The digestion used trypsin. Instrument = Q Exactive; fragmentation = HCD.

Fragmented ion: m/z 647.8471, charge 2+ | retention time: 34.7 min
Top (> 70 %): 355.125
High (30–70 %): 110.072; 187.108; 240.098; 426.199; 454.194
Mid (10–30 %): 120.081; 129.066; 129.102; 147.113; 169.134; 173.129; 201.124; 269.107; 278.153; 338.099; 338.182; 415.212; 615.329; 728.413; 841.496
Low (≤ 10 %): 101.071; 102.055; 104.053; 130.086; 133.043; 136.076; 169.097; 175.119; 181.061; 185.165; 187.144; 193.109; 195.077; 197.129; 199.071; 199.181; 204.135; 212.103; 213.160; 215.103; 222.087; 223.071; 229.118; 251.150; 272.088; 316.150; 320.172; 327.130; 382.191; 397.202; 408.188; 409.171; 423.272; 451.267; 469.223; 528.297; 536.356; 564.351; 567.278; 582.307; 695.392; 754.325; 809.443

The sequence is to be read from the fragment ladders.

The precursor, m/z 647.8471 with charge state 2+, has neutral mass 1293.680 Da.

y ions: C-terminus first, starting mass water plus a proton (19.018):
y1 147.113: +128.095 = K
y2 278.153: +131.040 = M
y3 415.212: +137.059 = H
y4 528.297: +113.085 = L/I
y5 615.329: +87.032 = S
y6 728.413: +113.084 = L/I
y7 841.496: +113.083 = L/I
Delta mass, final y ion to intact peptide (MH+): 453.19 = residues not identified by this step

b ions in order from the N-terminus, measured from a proton (1.007):
b? 240.098: +239.091 = residues not identified by this step
b? 355.125: +115.027 = D
b? 454.194: +99.069 = V
b? 567.278: +113.084 = L/I

Result: {239.091}DVLLSLHMK, incomplete where a mass is shown. L is written for L/I.

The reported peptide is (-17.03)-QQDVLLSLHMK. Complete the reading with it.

239.091 Da is (-17.03)-QQ, whose residues add up to 239.091.
Whole peptide: calculated 1293.675 Da, measured 1293.680.

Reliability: very high, 99%
Labelled peaks:
Imm-Q 101.071
Imm-M 104.053
Imm-H 110.072
y1-H2O 129.102
y1-NH3 130.086
y1 147.113
internal LS-CO 173.129
internal VL-CO 185.165
internal DV-CO 187.108
internal LS 201.124
a2 212.103
internal VL 213.160
internal DV 215.103
b2-H2O 222.087
b2-NH3 223.071
b2 240.098
internal LH 251.150
internal HM 269.107
y2 278.153
internal SLH-H2O 320.172
a3 327.130
b3-NH3 338.099
internal SLH 338.182
b3 355.125
internal LHM 382.191
y3-H2O 397.202
y3 415.212
a4 426.199
internal LSLH 451.267
b4 454.194
internal SLHM 469.223
y4 528.297
b5 567.278
y5 615.329
y6 728.413
y7 841.496